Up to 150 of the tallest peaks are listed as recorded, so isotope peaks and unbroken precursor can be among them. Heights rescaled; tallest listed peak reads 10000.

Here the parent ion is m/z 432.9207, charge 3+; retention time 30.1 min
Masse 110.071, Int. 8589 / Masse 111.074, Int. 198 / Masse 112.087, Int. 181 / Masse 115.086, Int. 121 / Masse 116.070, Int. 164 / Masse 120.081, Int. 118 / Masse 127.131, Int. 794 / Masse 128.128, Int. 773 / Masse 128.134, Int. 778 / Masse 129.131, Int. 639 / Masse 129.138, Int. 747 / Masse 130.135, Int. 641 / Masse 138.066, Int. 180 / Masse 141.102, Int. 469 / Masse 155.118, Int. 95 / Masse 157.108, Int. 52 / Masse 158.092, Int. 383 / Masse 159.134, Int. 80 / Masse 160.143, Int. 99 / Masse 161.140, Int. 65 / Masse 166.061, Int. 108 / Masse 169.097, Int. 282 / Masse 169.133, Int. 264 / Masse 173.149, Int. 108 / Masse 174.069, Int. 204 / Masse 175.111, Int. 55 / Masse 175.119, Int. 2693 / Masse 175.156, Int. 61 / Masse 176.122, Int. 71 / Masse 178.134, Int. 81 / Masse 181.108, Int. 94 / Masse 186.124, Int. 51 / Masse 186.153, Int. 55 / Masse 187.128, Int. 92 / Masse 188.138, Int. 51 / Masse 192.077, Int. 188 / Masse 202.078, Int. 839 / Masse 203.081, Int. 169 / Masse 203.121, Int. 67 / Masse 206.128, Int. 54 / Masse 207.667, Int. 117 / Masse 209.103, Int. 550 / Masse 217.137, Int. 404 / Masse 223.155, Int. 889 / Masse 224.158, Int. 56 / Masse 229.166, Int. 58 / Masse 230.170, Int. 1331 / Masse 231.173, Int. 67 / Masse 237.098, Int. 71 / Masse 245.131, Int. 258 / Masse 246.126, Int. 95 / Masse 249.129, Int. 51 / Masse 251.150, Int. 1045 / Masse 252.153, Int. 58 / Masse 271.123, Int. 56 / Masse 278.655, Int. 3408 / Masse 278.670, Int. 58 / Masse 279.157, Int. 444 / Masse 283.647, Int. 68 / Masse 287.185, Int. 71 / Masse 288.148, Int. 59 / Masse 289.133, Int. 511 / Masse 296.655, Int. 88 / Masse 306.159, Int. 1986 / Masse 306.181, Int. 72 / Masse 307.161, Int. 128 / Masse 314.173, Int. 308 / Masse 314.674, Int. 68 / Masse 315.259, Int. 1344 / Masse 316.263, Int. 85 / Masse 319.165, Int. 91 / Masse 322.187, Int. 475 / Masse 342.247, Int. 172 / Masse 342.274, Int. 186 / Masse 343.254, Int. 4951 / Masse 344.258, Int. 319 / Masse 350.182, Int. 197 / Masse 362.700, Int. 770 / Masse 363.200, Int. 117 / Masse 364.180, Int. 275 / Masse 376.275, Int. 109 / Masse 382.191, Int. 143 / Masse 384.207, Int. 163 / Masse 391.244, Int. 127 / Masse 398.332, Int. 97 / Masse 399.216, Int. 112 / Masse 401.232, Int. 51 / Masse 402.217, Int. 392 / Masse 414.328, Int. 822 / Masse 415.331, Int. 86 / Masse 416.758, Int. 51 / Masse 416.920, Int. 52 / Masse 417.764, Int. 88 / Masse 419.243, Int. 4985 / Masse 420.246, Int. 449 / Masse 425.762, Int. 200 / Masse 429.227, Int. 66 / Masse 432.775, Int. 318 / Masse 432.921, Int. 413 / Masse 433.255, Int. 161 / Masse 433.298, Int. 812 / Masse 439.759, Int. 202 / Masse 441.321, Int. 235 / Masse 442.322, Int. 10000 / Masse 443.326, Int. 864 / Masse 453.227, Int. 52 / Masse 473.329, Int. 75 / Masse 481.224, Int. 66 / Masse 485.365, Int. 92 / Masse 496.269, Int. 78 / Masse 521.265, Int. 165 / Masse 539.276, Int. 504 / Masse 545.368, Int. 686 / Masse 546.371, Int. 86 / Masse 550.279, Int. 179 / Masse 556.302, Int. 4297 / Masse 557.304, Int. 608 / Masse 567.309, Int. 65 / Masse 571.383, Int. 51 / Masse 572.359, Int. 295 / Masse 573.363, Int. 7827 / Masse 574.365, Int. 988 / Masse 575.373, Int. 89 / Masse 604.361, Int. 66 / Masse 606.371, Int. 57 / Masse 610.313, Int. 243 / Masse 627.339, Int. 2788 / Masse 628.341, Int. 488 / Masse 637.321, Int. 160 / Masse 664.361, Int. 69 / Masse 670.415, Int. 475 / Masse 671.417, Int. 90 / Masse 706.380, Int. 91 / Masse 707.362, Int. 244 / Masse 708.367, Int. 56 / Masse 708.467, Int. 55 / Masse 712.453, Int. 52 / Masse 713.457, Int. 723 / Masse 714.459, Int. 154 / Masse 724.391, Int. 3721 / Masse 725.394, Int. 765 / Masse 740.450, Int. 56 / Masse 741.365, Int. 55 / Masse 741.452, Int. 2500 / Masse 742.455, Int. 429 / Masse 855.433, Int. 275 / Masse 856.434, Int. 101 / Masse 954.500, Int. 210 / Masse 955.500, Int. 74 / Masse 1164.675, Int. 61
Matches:
  [+229.1629]-IVMPAHLMR (99%)
Modifications: a TMT 6/10/11-plex tag on the N-terminus; Molecular formula: C55[13C]4H102N15[15N]O12S2; Monoisotopic mass: 1295.7409 Da; Error: -0.5 ppm; Intensity explained: 90%; Cleavages seen: 8 of 8; Residues whose order the peaks leave open: none
Ions assigned: 110.071 = imm. H | 111.074 = imm. H isotope | 112.087 = imm. R-NH3 | 127.131 = reporter ion | 128.128 = reporter ion | 128.134 = reporter ion | 129.131 = reporter ion | 129.138 = reporter ion | 130.135 = reporter ion | 141.102 = internal PA-CO | 157.108 = y1-H2O | 158.092 = y1-NH3 | 169.097 = internal PA | 175.119 = y1 | 176.122 = y1 isotope | 181.108 = internal AH-CO | 209.103 = internal AH | 217.137 = internal LM-CO | 223.155 = internal HL-CO | 224.158 = internal HL-CO isotope | 230.170 = cleaved tag | 231.173 = cleaved tag isotope | 245.131 = internal LM | 251.150 = internal HL | 252.153 = internal HL isotope | 278.655 = y4++ | 279.157 = y4++ isotope | 288.148 = y2-H2O | 289.133 = y2-NH3 | 306.159 = y2 | 307.161 = y2 isotope | 314.173 = y5++ | 314.674 = y5++ isotope | 315.259 = a1 | 316.263 = a1 isotope | 322.187 = internal AHL | 343.254 = b1 | 344.258 = b1 isotope | 362.700 = y6++ | 363.200 = y6++ isotope | 382.191 = internal HLM | 401.232 = y3-H2O | 402.217 = y3-NH3 | 414.328 = a2 | 415.331 = a2 isotope | 419.243 = y3 | 420.246 = y3 isotope | 432.921 = precursor+++ | 433.255 = precursor+++ isotope | 439.759 = b6++ | 442.322 = b2 | 443.326 = b2 isotope | 453.227 = internal AHLM | 539.276 = y4-NH3 | 545.368 = a3 | 546.371 = a3 isotope | 550.279 = internal PAHLM | 556.302 = y4 | 557.304 = y4 isotope | 573.363 = b3 | 574.365 = b3 isotope | 575.373 = b3 2nd isotope | 610.313 = y5-NH3 | 627.339 = y5 | 628.341 = y5 isotope | 670.415 = b4 | 671.417 = b4 isotope | 707.362 = y6-NH3 | 708.367 = y6-NH3 isotope | 713.457 = a5 | 714.459 = a5 isotope | 724.391 = y6 | 725.394 = y6 isotope | 741.452 = b5 | 742.455 = b5 isotope | 855.433 = y7 | 856.434 = y7 isotope | 954.500 = y8 | 955.500 = y8 isotope

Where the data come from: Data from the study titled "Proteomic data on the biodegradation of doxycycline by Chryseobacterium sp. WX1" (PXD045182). The material is from Chryseobacterium sp. P567. Sample conditions: strain: WX1; material: cells; time: 24 h; medium: doxycycline degradation medium. Digestion of the proteins employed trypsin. Instrument: Orbitrap Exploris 480 (fragmentation by HCD).